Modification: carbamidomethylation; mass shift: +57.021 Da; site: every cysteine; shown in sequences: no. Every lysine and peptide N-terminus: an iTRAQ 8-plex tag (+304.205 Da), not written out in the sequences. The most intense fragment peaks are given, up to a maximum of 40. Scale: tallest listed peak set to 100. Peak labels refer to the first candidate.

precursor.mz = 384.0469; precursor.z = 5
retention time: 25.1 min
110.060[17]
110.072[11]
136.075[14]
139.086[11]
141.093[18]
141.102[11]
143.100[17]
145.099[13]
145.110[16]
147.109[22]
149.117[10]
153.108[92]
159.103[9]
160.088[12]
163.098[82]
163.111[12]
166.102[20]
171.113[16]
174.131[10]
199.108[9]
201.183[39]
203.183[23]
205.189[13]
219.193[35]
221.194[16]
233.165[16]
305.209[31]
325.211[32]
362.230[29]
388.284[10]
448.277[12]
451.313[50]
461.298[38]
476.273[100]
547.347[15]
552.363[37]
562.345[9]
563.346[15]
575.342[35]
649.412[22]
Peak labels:
ion	m/z
y1 +K	451.313
y2 +T	552.363
y3 +P	649.412
y3++	325.211
b1 +G	362.230
b2 +N	476.273
b3 +V	575.342
a2	448.277
a3	547.347
whole tag	305.209
ID: GNVLFKPTK
Certainty: 0.99
Not ruled out: none in contention
Formula: C68[13C]21H150N21[15N]3O21
Calculated mass: 1915.2023 Da
Precursor mass error: -2.2 ppm
Intensity explained: 36%
Backbone bonds with an ion: 6 of 8
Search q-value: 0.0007
Order not fixed by the main ion series: L4-K6

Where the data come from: The sample was obtained from Prorocentrum donghaiense. Sample conditions: material: cells; medium: K medium in filtered seawater (30 psu); itraq mix: 19, 22, 25 and 28 °C, two biological replicates each. enzyme=trypsin. Fragmentation by HCD; spectra measured on Q Exactive.